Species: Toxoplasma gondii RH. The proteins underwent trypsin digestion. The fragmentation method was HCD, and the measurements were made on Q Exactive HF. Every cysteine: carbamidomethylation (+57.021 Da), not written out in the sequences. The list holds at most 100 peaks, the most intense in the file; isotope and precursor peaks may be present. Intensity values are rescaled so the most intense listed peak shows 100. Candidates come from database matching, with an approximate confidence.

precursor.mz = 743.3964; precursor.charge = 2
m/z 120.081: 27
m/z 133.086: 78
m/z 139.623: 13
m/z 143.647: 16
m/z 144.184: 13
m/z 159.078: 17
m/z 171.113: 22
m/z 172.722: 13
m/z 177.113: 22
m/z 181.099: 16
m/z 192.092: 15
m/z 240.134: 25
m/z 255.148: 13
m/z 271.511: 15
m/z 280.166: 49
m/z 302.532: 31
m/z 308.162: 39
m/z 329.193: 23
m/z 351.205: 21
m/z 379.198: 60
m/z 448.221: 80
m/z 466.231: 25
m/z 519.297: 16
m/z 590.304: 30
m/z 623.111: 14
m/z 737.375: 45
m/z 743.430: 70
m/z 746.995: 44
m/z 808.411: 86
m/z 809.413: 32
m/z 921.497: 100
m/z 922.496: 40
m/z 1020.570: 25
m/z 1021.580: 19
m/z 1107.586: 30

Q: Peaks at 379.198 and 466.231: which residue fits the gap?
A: Delta = 87.033; match: serine (S) (residue mass 87.032).

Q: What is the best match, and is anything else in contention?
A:
1. (-17.03)-QPVASVLAFFNGPR (very high, 99%)

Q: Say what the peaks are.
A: 120.081 immonium F, 159.078 internal AS, 171.113 internal VA, 181.099 a2+, 255.148 y2-NH3+, 280.166 a3+, 308.162 b3+, 329.193 y3+, 351.205 a4+, 379.198 b4+, 448.221 b5-H2O+, 466.231 b5+, 590.304 y5+, 737.375 y6+, 808.411 y7+, 809.413 y7+ isotope, 921.497 y8+, 922.496 y8+ isotope, 1020.570 y9+, 1021.580 y9+ isotope, 1107.586 y10+

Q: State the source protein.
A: Putative transmembrane protein (BN1205_034720, V4Z5W6), residues 662 to 675.

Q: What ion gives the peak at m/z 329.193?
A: m/z 329.193 represents y3+, namely the last 3 residues (GPR), charge 1+.

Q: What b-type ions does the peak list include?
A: b3, b4 and b5.